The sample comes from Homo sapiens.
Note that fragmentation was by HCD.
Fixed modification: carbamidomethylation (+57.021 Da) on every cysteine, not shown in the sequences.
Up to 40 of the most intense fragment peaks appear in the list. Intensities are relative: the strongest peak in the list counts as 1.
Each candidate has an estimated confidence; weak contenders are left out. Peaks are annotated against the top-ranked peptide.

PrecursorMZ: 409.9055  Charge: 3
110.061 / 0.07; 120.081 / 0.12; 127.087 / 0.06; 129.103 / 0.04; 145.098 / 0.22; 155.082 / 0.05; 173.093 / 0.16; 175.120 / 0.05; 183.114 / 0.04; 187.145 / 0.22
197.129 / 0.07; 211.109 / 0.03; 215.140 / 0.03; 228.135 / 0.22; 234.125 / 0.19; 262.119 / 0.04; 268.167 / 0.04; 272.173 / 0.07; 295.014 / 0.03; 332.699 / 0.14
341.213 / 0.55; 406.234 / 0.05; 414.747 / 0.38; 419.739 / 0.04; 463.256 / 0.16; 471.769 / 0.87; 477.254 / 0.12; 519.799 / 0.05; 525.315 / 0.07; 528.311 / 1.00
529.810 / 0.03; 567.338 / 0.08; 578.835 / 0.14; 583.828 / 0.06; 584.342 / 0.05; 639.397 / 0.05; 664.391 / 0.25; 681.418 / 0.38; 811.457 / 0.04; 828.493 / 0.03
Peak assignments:
* 175.12 = y1 +R
* 272.17 = y2 +P
* 681.42 = y6
* 341.21 = y6++
* 828.49 = y7 +F
* 414.75 = y7++
* 471.77 = y8++ +N
* 528.31 = y9++ +L
* 578.84 = y10++ +T
* 173.09 = b2 +AT
* 567.34 = y5-NH3
* 664.39 = y6-NH3
* 332.70 = y6-NH3++
* 811.46 = y7-NH3
* 406.23 = y7-NH3++
* 463.26 = y8-NH3++
* 519.80 = y9-NH3++
* 155.08 = b2-H2O
* 268.17 = b3-H2O
* 145.10 = a2
* 187.15 = TL-CO internal
* 197.13 = TL-H2O internal
* 215.14 = TL internal
* 228.14 = LN internal
* 234.13 = NF-CO internal
* 262.12 = NF internal
* 120.08 = imm. F
Best hit: ATLNFPGVRPR [firm]
Mods: none
Formula: C55H90N18O14
From protein: Sialic acid-binding Ig-like lectin 10 (SIGLEC10, Q96LC7)
Protein's organism: Homo sapiens
Observed mass: 1226.695 Da